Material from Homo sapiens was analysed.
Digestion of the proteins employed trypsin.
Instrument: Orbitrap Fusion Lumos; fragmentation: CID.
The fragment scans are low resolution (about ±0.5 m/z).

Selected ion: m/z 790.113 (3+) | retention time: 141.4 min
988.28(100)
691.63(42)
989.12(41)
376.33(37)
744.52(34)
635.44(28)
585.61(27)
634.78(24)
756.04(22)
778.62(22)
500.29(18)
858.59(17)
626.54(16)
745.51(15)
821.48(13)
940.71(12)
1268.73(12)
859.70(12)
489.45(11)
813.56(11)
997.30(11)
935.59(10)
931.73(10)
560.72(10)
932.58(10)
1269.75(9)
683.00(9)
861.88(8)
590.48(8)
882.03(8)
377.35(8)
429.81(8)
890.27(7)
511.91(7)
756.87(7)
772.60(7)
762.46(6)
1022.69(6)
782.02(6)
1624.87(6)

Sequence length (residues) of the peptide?
The peptide is 17 residues long.

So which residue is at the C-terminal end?
K, lysine.

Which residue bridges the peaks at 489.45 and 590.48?
For a gap of 101.03, the match is threonine (T), with residue mass 101.05.

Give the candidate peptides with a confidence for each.
(+229.16)-SPLFGQYFVLENPGTIK(+229.16)
Estimated confidence: firm, 99%

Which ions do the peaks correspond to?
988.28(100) b16-H2O++
691.63(42) b10++
989.12(41) ?
376.33(37) y1
744.52(34) y5
635.44(28) ?
585.61(27) b8++
634.78(24) b9++
756.04(22) ?
778.62(22) ?
500.29(18) ?
858.59(17) y6
626.54(16) ?
745.51(15) y5 isotope
821.48(13) ?
940.71(12) b15++
1268.73(12) b9
859.70(12) y6 isotope
489.45(11) y2
813.56(11) ?
997.30(11) b16++
935.59(10) ?
931.73(10) b15-H2O++
560.72(10) ?
932.58(10) ?
1269.75(9) b9 isotope
683.00(9) ?
861.88(8) b13++
590.48(8) y3
882.03(8) ?
377.35(8) y1 isotope
429.81(8) y6++
890.27(7) b14++
511.91(7) b7++
756.87(7) ?
772.60(7) ?
762.46(6) ?
1022.69(6) b7
782.02(6) ?
1624.87(6) b12

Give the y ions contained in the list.
y1, y2, y3, y5 and y6.